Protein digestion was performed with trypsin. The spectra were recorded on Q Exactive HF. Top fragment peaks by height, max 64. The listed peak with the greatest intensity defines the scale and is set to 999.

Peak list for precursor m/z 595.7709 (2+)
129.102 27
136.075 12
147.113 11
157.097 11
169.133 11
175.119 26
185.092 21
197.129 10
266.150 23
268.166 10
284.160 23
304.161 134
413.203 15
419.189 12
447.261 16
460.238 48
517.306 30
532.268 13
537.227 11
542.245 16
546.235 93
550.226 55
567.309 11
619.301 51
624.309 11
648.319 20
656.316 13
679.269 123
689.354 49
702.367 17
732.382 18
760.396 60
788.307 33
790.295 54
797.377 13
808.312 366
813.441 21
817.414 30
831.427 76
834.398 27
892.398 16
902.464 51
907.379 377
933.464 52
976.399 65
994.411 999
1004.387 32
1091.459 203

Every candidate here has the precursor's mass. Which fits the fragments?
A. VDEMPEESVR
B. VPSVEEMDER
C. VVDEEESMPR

B, that is, VPSVEEMDER. Series b and y, matched ions: 4 for A, 12 for B and 3 for C.

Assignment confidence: 0.99
Ions assigned: {"internal PS-CO": 157.10, "a2": 169.13, "y1": 175.12, "internal PS": 185.09, "b2": 197.13, "b3-H2O": 266.15, "b3": 284.16, "y2": 304.16, "internal PSVE": 413.20, "y3": 419.19, "y9-H2O^2": 537.23, "internal PSVEE": 542.25, "y9^2": 546.24, "y4": 550.23, "y5": 679.27, "y6-H2O": 790.30, "y6": 808.31, "y7": 907.38, "y8-H2O": 976.40, "y8": 994.41, "y9": 1091.46}